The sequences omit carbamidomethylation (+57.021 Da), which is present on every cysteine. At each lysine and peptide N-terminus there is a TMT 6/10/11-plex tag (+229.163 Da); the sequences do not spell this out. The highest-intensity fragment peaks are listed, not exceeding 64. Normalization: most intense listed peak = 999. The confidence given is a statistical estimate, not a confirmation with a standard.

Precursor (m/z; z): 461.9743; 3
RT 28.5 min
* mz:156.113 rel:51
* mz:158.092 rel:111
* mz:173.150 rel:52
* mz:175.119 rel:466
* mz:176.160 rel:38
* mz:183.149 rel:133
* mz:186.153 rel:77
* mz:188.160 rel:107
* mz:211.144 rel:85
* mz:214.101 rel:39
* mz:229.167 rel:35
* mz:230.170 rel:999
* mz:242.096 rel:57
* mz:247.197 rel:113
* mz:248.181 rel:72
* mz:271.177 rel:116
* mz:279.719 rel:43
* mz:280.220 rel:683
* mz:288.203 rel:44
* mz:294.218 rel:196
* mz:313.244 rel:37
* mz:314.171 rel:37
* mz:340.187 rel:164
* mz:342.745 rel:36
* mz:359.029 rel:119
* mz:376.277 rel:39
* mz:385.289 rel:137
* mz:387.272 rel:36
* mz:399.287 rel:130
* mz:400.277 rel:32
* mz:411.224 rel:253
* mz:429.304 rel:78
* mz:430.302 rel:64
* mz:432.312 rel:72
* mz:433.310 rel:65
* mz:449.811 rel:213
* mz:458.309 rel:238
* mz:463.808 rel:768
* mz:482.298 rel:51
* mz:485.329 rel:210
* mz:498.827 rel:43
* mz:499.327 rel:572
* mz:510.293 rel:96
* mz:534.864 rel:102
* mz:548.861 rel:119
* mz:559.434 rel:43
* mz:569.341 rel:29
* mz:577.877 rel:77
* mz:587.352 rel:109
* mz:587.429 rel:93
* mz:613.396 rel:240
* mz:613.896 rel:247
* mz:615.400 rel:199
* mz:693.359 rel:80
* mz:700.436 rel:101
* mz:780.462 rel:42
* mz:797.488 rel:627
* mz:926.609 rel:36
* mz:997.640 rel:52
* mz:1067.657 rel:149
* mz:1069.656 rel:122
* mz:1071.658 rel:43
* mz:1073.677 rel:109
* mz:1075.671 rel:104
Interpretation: KPLEAVLR (confident, 99%)
Mods: only the fixed ones | Chemical formula: C58[13C]8H116N14[15N]2O15 | Calculated mass: 1382.9015 Da | Intensity explained: 59% | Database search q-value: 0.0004 | Precursor neutral mass: 1382.901 Da | Order not fixed by the main ion series: none
Fragment ions:
mz,ion
158.092,y1-NH3
175.119,y1
183.149,internal PL-CO
211.144,internal PL
230.170,intact tag
271.177,y2-NH3
288.203,y2
294.218,b1^2
314.171,internal LEA
340.187,internal PLE
342.745,b2^2
387.272,y3
399.287,b3^2
411.224,internal PLEA
458.309,y4
463.808,b4^2
499.327,b5^2
510.293,internal PLEAV
548.861,b6^2
559.434,a1
569.341,y5-H2O
587.352,y5
587.429,b1
700.436,y6
780.462,y7-NH3
797.488,y7
926.609,b4
997.640,b5

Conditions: Source organism: Rattus norvegicus. Sample conditions: material: whole brain. Cleaved with trypsin. MS/MS on Orbitrap Fusion, fragmentation by HCD.